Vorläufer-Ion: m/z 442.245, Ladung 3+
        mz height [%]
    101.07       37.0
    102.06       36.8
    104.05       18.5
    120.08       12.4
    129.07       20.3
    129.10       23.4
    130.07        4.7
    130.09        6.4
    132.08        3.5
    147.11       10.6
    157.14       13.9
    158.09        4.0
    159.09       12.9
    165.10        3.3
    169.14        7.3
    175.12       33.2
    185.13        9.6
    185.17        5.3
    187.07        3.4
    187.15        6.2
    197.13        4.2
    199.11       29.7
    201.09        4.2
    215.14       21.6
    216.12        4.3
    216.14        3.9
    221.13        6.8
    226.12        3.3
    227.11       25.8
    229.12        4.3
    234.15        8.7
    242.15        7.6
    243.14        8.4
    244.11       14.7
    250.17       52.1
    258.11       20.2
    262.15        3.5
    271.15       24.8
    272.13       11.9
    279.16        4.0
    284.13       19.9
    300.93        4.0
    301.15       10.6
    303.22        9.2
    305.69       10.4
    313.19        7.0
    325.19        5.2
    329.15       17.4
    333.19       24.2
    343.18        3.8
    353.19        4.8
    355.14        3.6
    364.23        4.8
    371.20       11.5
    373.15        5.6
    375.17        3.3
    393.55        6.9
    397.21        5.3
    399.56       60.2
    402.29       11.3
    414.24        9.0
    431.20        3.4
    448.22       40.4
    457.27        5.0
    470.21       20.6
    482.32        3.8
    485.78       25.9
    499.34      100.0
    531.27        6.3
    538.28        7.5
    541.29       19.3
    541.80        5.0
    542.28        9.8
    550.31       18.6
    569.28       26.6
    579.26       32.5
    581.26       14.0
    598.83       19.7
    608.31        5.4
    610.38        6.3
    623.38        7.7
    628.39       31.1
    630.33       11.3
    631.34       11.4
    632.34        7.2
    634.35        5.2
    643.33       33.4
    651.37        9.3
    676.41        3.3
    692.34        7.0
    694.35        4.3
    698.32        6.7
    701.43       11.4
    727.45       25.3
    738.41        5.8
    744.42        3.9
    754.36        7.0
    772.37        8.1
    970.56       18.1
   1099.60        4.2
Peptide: GAPEGWVEPVKR
How sure: almost certain
Formula: C60H93N17O17 | Cleavages seen: 11 of 11 | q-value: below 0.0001 | Protein: Large ribosomal subunit protein uL16 (rplP, A0AB35G080) | Position in protein: 88-99 | Protein's organism: Leuconostoc gelidum | Residues the ladder does not order: none
Annotated peaks: 499.34 y4+, 399.56 y10+++, 250.17 y4++, 101.07 a2+, 102.06 imm E, 175.12 y1+, 628.39 y5+, 569.28 internal PEGWV, 485.78 y8++, 727.45 y6+, 470.21 internal PEGW, 129.07 b2+, 284.13 internal PEG, 598.83 y10++, 550.31 y9++, 970.56 y8+, 159.09 imm W, 402.29 y3+, 305.69 y5-H2O++, 303.22 y2+, 698.32 internal PEGWVE, 610.38 y5-H2O+, 373.15 internal EGW, 634.35 y11++, 457.27 y7++, 364.23 y6++, 1099.60 y9+, 158.09 y1-NH3+, 343.18 internal GWV, 482.32 y4-NH3+, 355.14 internal EGW-H2O, 226.12 b3+

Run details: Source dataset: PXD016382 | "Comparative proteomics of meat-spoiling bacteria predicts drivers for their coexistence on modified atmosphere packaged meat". Recorded for this sample: material: bacterial cells; medium: meat simulation medium; time: exponential growth phase. Proteolysis: trypsin. Acquired on Q Exactive HF-X with HCD.